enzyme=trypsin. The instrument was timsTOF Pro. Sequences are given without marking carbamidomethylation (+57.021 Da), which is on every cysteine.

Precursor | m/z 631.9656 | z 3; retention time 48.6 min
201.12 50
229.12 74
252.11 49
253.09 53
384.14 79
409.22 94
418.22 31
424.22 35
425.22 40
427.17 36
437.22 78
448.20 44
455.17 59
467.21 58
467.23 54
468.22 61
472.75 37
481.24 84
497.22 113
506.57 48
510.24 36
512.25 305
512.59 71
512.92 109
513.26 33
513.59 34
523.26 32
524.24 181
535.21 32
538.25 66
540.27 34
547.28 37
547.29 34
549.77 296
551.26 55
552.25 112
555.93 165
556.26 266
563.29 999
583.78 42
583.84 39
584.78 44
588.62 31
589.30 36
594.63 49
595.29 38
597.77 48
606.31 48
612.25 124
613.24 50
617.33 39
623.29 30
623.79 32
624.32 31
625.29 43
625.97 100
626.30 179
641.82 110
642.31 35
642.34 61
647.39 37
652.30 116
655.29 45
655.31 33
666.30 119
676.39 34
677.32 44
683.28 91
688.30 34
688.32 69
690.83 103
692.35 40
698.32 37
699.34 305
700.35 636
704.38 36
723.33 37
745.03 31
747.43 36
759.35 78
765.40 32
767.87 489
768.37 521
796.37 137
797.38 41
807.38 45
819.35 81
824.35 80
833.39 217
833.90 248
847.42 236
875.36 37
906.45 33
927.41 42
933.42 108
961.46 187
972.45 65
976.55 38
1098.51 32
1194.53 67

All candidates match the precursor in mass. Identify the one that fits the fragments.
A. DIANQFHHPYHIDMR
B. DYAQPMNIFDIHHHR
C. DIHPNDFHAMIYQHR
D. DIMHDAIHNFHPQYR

Candidate D: DIMHDAIHNFHPQYR. Match counts for b and y ions: 2 for A, 4 for B, 5 for C and 24 for D.

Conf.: very strong
Fragment assignments: 201.12: a2, 229.12: b2, 252.11: internal-HN, 253.09: internal-HD, 384.14: internal-MHD, 424.22: y6++, 455.17: internal-MHDA, 467.21: b8++, 481.24: y7++, 497.22: b4, 512.25: y12+++, 524.24: b9++, 549.77: y8++, 555.93: y13+++, 556.26: y13+++ isotope, 563.29: y4, 597.77: b10++, 606.31: y9++, 612.25: b5, 625.97: precursor-H2O+++, 626.30: precursor-NH3+++, 641.82: y10++, 655.29: a6, 666.30: b11++, 683.28: b6, 690.83: y11-NH3++, 699.34: y11++, 700.35: y5, 759.35: y12-NH3++, 767.87: y12++, 768.37: a7, 796.37: b7, 833.39: y13++, 833.90: y13++ isotope, 847.42: y6, 933.42: b8, 961.46: y7, 1098.51: y8, 1194.53: b10